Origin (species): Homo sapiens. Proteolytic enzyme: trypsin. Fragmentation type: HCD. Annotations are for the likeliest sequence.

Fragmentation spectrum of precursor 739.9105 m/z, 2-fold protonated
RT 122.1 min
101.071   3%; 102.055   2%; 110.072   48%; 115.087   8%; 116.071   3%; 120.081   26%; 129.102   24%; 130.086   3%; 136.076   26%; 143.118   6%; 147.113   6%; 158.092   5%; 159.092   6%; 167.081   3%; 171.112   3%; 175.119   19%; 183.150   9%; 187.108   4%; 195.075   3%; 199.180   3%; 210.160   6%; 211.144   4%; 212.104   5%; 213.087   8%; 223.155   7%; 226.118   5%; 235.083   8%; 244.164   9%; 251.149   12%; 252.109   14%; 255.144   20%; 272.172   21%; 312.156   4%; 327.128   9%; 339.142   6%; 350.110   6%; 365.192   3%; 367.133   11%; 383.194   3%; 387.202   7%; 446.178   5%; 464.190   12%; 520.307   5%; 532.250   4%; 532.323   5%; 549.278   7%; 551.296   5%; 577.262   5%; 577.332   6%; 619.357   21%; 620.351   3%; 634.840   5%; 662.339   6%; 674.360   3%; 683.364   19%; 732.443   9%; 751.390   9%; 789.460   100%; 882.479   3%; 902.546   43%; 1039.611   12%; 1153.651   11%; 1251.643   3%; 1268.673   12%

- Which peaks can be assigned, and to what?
  y1 +R = 175.119, y2 +P = 272.172, y4 +FI = 532.323, y5 +S = 619.357, y6 +I = 732.443, y7 +G = 789.460, y8 +I = 902.546, y9 +H = 1039.611, y9^2 = 520.307, y10 +N = 1153.651, y10^2 = 577.332, y11 +N[Deamidated] = 1268.673, y11^2 = 634.840, y12^2 +P = 683.364, b2 +LP = 211.144, y1-17 = 158.092, y2-17 = 255.144, y11-17 = 1251.643, y12-18^2 = 674.360, b7-18^2 = 365.192, a2 = 183.150, internal IG-28 = 143.118, internal IG = 171.112, internal PN[Deamidated] = 213.087, internal HI-28 = 223.155, internal HI = 251.149, internal NH = 252.109, internal PN[Deamidated]N = 327.128, internal N[Deamidated]NH = 367.133, internal PN[Deamidated]NH = 464.190, immonium H = 110.072, immonium F = 120.081

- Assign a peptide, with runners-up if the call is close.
  LPN[Deamidated]NHIGISFIPR (0.98)